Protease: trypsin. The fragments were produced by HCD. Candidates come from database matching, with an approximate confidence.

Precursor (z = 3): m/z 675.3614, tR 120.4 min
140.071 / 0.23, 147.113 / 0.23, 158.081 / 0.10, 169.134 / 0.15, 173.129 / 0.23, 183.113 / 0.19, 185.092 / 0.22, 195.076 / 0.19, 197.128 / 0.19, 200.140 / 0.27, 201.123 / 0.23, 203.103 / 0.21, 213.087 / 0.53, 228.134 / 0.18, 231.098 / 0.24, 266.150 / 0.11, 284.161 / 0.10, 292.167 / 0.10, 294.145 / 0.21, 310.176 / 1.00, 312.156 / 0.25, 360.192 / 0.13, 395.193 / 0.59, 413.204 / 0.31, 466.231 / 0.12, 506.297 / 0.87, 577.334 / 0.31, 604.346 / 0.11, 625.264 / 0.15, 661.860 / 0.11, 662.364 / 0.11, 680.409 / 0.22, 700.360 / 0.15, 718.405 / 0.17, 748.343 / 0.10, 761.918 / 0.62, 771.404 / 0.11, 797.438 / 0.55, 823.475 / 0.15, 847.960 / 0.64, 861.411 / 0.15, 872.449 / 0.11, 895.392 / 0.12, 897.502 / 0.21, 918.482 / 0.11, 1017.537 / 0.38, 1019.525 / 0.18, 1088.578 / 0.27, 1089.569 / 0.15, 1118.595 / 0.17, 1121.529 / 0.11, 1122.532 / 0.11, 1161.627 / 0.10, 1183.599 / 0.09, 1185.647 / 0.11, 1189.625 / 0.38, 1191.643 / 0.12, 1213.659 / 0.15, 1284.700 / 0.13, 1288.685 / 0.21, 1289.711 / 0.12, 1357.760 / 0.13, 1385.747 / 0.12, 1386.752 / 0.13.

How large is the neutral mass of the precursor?
M = (m/z − 1.00728) × 3 = 2023.062 Da.

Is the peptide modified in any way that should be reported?
No.

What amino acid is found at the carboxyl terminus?
Residue: lysine (K).

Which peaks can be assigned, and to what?
147.113 (y1), 169.134 (internal PV-CO), 173.129 (internal TV-CO), 183.113 (internal TV-H2O), 197.128 (internal PV), 201.123 (internal TV), 203.103 (a2), 213.087 (b2-H2O), 231.098 (b2), 292.167 (y2-H2O), 310.176 (y2), 312.156 (b3-H2O), 360.192 (internal PVY), 413.204 (b4-H2O), 506.297 (y4), 577.334 (y5), 604.346 (y10++), 661.860 (y11++), 662.364 (y11++ 13C), 718.405 (y12++), 761.918 (y13++), 797.438 (y14++), 823.475 (y7), 847.960 (y15++), 897.502 (y16++), 1183.599 (b11-H2O)

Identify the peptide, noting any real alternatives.
* ETVTASIDRLDFVAPVYK (confidence 0.99)

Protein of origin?
Acyl-CoA thioesterase (B9G79_09915, A0A1Z3NDC6, Bdellovibrio bacteriovorus), residues 40 to 57.